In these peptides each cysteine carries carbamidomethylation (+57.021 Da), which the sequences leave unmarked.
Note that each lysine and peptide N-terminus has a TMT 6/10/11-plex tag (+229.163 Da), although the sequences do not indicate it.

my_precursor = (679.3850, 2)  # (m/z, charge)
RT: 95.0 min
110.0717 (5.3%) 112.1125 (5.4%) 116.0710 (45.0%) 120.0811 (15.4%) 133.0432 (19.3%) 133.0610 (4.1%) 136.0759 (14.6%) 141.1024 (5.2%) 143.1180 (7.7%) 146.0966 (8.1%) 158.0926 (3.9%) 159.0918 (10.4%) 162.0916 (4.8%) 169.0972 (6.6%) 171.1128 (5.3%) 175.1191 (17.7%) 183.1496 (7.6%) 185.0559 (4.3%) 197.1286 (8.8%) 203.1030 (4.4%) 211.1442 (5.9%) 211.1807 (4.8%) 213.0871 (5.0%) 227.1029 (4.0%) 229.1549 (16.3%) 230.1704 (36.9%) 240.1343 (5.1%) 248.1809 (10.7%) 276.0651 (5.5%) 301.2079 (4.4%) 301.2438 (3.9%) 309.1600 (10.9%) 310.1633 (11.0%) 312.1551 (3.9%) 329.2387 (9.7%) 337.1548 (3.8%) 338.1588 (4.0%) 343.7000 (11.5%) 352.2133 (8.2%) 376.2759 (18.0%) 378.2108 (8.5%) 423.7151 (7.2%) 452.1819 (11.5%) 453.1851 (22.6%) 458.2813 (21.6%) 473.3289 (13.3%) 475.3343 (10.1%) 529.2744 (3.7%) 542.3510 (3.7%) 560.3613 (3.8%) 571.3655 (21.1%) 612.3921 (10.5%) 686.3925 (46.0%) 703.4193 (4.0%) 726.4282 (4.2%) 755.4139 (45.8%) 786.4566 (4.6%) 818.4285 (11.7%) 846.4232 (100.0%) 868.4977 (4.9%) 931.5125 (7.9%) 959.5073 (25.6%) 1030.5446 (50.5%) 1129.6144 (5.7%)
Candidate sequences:
- VEIDCIAVLP | almost certain, 99%
PTMs: only the fixed ones | Formula: C58[13C]4H105N12[15N]O18S | Theoretical neutral mass: 1356.7526 Da | Precursor error: +2.1 ppm | Explained intensity: 53% | Bonds covered: 9 of 9 | Species: Synechococcus elongatus
Interpreted peaks: y1 116.07; immonium C(cam) 133.04; int AV-CO 143.12; int AV 171.11; y2-H2O 211.14; y2 229.15; cleaved tag 230.17; int DC 276.07; a1 301.24; b1 329.24; b2 458.28; b3 571.37; b4 686.39; a5 818.43; b5 846.42; a6 931.51; b6 959.51; b7 1030.54; b8 1129.61

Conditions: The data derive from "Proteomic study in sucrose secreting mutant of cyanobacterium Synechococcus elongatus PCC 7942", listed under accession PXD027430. Origin (species): Synechococcus elongatus PCC 7942 = FACHB-805. Proteomic analysis of a Synechococcus elongatus PCC 7942 strain engineered for inducible sucrose secretion, to see how sucrose export changes the proteome. Samples were TMT-labelled and pooled, so the single run holds several conditions mixed together. The sample: strain: PCC 7942. The digesting enzyme was trypsin. The instrument was Q Exactive HF.